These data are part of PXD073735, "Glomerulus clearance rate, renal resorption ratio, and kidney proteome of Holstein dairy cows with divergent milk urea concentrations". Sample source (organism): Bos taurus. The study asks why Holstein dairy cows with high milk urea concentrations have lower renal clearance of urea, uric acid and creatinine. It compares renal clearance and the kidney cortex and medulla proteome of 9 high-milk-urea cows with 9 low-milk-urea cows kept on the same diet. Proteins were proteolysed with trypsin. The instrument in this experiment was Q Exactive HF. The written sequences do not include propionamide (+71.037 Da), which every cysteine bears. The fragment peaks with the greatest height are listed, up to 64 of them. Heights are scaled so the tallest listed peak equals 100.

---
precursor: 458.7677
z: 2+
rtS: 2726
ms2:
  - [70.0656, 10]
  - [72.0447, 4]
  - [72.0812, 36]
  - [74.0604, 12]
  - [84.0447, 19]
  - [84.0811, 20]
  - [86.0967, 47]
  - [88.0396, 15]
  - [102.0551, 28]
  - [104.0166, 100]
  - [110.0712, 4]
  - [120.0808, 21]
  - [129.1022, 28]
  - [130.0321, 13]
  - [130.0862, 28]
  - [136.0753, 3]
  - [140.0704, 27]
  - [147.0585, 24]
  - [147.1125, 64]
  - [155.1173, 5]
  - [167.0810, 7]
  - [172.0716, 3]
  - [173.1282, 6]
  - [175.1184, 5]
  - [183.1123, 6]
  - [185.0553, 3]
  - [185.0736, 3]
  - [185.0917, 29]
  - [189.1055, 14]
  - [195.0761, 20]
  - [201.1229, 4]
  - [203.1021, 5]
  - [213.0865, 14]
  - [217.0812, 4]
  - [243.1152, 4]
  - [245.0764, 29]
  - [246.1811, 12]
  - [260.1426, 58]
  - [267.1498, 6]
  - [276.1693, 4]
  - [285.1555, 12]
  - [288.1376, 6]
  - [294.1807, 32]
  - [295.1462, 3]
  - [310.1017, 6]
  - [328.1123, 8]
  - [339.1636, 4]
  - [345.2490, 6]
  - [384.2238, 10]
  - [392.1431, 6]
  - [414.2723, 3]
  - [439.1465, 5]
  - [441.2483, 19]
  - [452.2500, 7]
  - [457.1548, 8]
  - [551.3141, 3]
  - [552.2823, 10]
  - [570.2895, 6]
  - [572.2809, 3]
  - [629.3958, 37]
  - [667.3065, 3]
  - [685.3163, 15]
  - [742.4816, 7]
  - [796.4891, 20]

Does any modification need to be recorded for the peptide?
Nope.

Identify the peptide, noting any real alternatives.
CLGNIVVK
Certainty: firm

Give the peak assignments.
72.0812 imm(V) | 84.0811 imm(K-NH3) | 86.0967 imm(L/I) | 129.1022 y1-H2O | 130.0862 y1-NH3 | 147.0585 a1 | 147.1125 y1 | 246.1811 y2 | 260.1426 a2 | 285.1555 int(LGN) | 288.1376 b2 | 345.2490 y3 | 384.2238 int(GNIV) | 572.2809 b5 | 629.3958 y6 | 742.4816 y7